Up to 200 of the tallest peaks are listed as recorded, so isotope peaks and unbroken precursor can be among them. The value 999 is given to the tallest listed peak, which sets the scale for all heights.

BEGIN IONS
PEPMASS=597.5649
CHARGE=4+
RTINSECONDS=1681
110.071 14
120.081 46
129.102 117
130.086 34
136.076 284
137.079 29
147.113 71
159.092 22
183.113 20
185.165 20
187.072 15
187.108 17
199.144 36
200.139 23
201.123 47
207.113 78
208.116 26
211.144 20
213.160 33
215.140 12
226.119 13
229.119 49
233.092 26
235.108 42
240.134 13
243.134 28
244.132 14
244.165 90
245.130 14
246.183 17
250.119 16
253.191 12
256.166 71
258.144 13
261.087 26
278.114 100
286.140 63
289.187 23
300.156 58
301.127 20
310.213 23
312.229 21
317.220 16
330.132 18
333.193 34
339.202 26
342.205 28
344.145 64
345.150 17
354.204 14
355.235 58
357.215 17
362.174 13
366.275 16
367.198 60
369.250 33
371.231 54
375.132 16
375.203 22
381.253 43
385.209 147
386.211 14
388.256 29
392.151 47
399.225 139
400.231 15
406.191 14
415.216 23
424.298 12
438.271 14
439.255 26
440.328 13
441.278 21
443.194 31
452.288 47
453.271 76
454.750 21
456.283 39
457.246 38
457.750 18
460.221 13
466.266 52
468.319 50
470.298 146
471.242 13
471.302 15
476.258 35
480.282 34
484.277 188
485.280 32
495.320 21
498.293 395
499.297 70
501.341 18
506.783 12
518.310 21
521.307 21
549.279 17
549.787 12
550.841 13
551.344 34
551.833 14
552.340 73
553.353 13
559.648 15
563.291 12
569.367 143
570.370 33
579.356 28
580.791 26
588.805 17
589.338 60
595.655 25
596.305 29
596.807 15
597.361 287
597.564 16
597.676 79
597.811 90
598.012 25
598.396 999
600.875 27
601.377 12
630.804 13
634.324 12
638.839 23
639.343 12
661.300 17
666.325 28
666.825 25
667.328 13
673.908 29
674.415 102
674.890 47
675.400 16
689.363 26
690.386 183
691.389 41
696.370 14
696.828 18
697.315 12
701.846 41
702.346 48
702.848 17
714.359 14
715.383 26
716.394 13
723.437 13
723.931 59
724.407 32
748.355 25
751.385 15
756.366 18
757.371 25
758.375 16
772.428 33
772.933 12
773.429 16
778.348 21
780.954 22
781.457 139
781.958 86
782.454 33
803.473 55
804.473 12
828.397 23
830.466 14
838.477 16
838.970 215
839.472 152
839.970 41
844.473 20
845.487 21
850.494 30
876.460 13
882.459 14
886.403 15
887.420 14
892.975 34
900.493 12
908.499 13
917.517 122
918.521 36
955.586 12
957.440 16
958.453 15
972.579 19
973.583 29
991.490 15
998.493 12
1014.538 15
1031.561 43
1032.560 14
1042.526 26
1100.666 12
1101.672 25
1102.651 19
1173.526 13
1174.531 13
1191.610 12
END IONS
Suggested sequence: YHDKGLNIVGVSLDKNATEWK 0.90
Calculated monoisotopic mass: 2386.2281 Da; Matched intensity: 10%; Cleavages seen: 12 of 20; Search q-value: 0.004; Protein match: Alkyl hydroperoxide reductase/ Thiol specific antioxidant/ Mal allergen (Celly_2819, F0RBI6); Position in protein: 287-307
Interpreted peaks: 136.076 = immonium Y; 129.102 = y1-H2O; 147.113 = y1; 466.266 = b13^3; 333.193 = y2; 130.086 = y1-NH3; 137.079 = immonium Y iso1; 715.383 = y13-NH3^2; 748.355 = y6; 828.397 = b7; 159.092 = immonium W; 301.127 = b2; 597.564 = prec^4; 991.490 = y8; 696.370 = y19^3; 406.191 = b7-NH3^2; 110.071 = immonium H; 714.359 = b6; 876.460 = y7; 471.242 = b8^2; 563.291 = y4; 634.324 = y5; 1191.610 = y10
Another precursor seems to contribute: LDDVFVKKDDIALAVK, 3+, precursor 597.01. Ions: 229.119 = b2; 246.183 = y2; 317.220 = y3; 344.145 = b3; 501.341 = y5; 844.473 = y8; 1100.666 = y10

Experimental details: Organisms in this study: Cellulophaga lytica and Pseudosulfitobacter pseudonitzschiae. The sample: material: cells from agar colonies; medium: RMAR agar (1.2% agar). The digesting enzyme was trypsin. Mass spectrometer Orbitrap Exploris 480, fragmentation HCD.